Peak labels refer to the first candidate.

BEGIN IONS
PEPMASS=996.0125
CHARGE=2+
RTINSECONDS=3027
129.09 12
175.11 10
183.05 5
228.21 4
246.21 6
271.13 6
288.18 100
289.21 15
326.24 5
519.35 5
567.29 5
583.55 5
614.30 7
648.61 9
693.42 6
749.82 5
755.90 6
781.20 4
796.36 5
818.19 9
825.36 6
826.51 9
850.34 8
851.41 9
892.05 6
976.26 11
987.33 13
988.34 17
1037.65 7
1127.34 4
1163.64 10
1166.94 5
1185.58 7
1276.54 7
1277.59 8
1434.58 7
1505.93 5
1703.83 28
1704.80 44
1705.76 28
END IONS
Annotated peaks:
ion	m/z
y1+ +R	175.11
y2+ +L	288.18
y5+ +NPD	614.30
y9+	1037.65
y9++	519.35
y11++ +EE	648.61
y14++ +NLE	826.51
b5+	567.29
b7+ +EE	825.36
b15+	1703.83
y2-NH3+	271.13
y7-NH3+	850.34
y11-H2O+	1277.59
a2+	183.05
parent-H2O++	987.33
Ranked matches:
* PLENLEEEGLPRNPDLR (99%)
PTMs: none
Calculated mass: 1990.0120 Da
Precursor mass error: -0.8 ppm
Explained intensity: 48%
Source protein: 26S proteasome non-ATPase regulatory subunit 6 (psmd6.L, Q7ZYE1)
Position in protein: 2-18
Measured neutral mass: 1990.010 Da
Stretches of unproven order: P1-E3, N4-L5, G9-R12, N13-D15

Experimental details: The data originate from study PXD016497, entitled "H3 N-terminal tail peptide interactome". The sample analysed here came from Xenopus laevis. Experimental condition: material: egg extract; extract: biotinylated H3.3 N-terminal tail peptide pull-down, streptavidin beads. Peptides were generated by digestion with trypsin. Instrument and fragmentation method: Orbitrap Fusion, HCD. Low-resolution MS/MS; allow 0.5 m/z on fragment masses.